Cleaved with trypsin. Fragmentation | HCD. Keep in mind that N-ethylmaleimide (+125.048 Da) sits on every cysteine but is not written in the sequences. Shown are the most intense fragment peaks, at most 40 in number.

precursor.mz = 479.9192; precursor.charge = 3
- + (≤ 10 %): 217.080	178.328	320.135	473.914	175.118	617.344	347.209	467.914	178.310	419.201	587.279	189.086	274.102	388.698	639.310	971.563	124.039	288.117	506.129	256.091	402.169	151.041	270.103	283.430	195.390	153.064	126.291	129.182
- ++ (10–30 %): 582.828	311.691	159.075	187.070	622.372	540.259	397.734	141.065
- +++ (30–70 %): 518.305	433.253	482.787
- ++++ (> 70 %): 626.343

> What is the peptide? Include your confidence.
  GESEAVATAPPPRR, almost certain, 99%

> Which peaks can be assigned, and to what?
y12++ at 626.34, y10++ at 518.31, y8++ at 433.25, y9++ at 482.79, y11++ at 582.83, y5++ at 311.69, a2 at 159.08, b2 at 187.07, y5 at 622.37, y7++ at 397.73, internal ES at 217.08, p-H2O+++ at 473.91, y1 at 175.12, y6++ at 347.21, internal ES-CO at 189.09, b3 at 274.10, internal SEA at 288.12, b3-H2O at 256.09

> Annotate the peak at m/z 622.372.
The peak at m/z 622.372 comes from y5, that is, the last 5 residues (PPPRR), charge 1+.